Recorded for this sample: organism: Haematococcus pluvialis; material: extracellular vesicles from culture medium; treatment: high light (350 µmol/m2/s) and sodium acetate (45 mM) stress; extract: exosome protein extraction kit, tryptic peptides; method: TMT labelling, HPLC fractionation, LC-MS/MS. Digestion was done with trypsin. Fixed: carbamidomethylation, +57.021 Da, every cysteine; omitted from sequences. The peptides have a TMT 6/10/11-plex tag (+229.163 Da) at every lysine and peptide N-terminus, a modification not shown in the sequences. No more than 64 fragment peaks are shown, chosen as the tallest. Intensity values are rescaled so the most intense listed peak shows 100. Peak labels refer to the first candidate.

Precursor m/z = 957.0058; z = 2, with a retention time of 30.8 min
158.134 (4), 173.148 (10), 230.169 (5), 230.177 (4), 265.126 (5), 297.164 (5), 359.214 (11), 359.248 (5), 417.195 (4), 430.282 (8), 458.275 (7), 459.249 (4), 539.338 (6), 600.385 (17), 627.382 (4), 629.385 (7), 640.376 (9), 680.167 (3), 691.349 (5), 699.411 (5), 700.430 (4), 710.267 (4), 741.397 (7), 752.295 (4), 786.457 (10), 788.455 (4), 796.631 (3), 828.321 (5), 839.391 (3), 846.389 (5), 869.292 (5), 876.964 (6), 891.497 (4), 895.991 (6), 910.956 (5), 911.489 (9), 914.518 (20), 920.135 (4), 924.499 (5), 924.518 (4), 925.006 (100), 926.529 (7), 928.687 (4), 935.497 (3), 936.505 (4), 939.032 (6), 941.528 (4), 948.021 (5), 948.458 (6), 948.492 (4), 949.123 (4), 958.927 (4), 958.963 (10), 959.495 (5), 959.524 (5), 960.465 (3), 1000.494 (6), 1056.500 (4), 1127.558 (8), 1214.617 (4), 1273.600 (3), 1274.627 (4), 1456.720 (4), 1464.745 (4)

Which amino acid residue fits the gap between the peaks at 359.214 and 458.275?
A difference of 99.061 is observed; it matches valine (V), residue mass 99.068.

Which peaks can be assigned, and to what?
* 539.338 = y2
* 640.376 = y3
* 1127.558 = y8
* 359.214 = b1
* 458.275 = b2
* 699.411 = b5
* 786.457 = b6
* 914.518 = b8
* 359.248 = y1-NH3
* 935.497 = y6-CH4SO
* 691.349 = y11-NH3++
* 430.282 = a2
* 925.006 = precursor-CH4SO++
* 948.021 = precursor-H2O++
* 948.492 = precursor-NH3++
* 230.169 = tag ion

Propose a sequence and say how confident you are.
EVGIASGAPM(+15.99)DTYK, 99%